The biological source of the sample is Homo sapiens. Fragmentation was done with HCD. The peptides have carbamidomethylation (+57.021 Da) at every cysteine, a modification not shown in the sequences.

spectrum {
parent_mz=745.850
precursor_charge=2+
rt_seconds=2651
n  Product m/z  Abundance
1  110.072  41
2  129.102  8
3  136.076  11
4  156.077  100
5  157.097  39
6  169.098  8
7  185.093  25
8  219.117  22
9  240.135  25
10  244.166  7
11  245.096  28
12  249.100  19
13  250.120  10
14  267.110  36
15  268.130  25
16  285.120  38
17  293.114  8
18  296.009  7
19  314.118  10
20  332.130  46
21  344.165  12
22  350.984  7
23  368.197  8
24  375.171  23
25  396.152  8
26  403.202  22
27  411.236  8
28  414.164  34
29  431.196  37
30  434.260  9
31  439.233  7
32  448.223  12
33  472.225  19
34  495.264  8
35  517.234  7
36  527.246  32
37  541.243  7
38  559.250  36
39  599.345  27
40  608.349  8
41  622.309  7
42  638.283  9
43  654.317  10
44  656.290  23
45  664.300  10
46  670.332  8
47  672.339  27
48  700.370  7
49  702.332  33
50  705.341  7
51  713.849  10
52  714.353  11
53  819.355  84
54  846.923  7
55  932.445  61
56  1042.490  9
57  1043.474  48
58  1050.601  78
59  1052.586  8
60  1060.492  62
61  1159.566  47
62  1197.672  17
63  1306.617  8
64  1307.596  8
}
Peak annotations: 156.077 [y1]; 285.120 [y2]; 414.164 [y3]; 527.246 [y4]; 656.290 [y5]; 819.355 [y6]; 932.445 [y7]; 1060.492 [y8]; 1159.566 [y9]; 1306.617 [y10]; 702.332 [y11++]; 185.093 [b2]; 332.130 [b3]; 431.196 [b4]; 559.250 [b5]; 672.339 [b6]; 267.110 [y2-H2O]; 396.152 [y3-H2O]; 638.283 [y5-H2O]; 1042.490 [y8-H2O]; 1043.474 [y8-NH3]; 670.332 [y11-CH4SO++]; 268.130 [b3-CH4SO]; 314.118 [b3-H2O]; 541.243 [b5-H2O]; 157.097 [a2]; 403.202 [a4]; 713.849 [prec-CH4SO++]; 245.096 [int(PM[Oxidation])]; 293.114 [int(YE)]; 344.165 [int(PM[Oxidation]V)]; 375.171 [int(M[Oxidation]VQ)]; 472.225 [int(PM[Oxidation]VQ)]; 110.072 [imm H]; 136.076 [imm Y]; 714.353 [prec-CH4SO++ iso1]
Proposed peptide: SPM[Oxidation]VQIYELEEH [0.99]
Elemental formula: C65H99N15O23S
Calculated monoisotopic mass: 1489.6759 Da
Share of listed intensity explained: 75%
Bond coverage: 11 of 11
Source protein: 5'-AMP-activated protein kinase subunit gamma-2 (PRKAG2, Q9UGJ0)
Precursor neutral mass: 1489.685 Da